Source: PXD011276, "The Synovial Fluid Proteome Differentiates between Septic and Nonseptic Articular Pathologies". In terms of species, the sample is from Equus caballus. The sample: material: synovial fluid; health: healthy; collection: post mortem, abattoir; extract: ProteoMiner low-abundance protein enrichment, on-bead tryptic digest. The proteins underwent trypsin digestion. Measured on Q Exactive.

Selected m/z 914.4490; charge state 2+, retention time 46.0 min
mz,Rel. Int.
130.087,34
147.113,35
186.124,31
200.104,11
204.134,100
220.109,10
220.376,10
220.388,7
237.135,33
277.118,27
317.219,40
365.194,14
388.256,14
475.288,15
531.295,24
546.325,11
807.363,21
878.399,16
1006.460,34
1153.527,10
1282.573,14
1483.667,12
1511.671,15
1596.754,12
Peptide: DSGREYVAQFEASALGK [almost certain]
Modifications: none
Formula: C79H122N22O28
Calculated mass: 1826.8799 Da
Protein's organism: Equus caballus
Neutral mass: 1826.883 Da
Peak identities:
  147.113 y1
  204.134 y2
  317.219 y3
  388.256 y4
  475.288 y5
  546.325 y6
  807.363 b7
  878.399 b8
  1006.460 b9
  1153.527 b10
  1282.573 b11
  1511.671 b14
  130.087 y1-NH3
  186.124 y2-H2O
  200.104 internal AQ
  277.118 internal FE